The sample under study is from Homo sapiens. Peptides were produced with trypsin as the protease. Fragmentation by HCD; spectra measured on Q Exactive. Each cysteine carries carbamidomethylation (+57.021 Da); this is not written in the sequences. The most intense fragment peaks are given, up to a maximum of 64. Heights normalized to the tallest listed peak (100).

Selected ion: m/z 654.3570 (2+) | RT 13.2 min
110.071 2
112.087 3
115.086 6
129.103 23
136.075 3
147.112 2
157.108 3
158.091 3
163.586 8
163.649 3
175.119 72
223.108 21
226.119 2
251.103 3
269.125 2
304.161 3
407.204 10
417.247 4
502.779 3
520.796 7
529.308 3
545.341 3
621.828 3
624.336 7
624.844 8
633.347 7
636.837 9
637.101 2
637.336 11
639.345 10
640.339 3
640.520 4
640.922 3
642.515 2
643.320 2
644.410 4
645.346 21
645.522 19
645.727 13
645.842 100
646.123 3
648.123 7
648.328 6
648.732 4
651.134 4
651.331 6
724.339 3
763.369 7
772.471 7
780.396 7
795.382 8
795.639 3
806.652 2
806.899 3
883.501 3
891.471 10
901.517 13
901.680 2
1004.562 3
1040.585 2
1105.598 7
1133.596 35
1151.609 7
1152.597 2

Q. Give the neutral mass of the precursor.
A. The expression (m/z − 1.00728) × 2 evaluates to 1306.699 Da.

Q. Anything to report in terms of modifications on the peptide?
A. The answer is no.

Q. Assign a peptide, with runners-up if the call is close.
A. SYREQVKIER - 0.99

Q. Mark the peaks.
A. 175.119 = y1 +R, 304.161 = y2 +E, 417.247 = y3 +I, 545.341 = y4 +K, 644.410 = y5 +V, 772.471 = y6 +Q, 901.517 = y7 +E, 529.308 = y8^2+ +R, 251.103 = b2 +SY, 407.204 = b3 +R, 763.369 = b6 +EQV, 891.471 = b7 +K, 1004.562 = b8 +I, 502.779 = b8^2+, 1133.596 = b9 +E, 157.108 = y1-H2O, 158.091 = y1-NH3, 883.501 = y7-H2O, 1040.585 = y8-NH3, 520.796 = y8-NH3^2+, 223.108 = a2, 1105.598 = a9, 645.346 = p-H2O^2+, 645.842 = p-NH3^2+, 112.087 = imm(R-NH3), 136.075 = imm(Y)

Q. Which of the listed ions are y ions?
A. y1, y2, y3, y4, y5, y6, y7 and y8.

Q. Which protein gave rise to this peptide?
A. Insulin-like growth factor-binding protein 5 (IGFBP5, P24593), residues 105 to 114.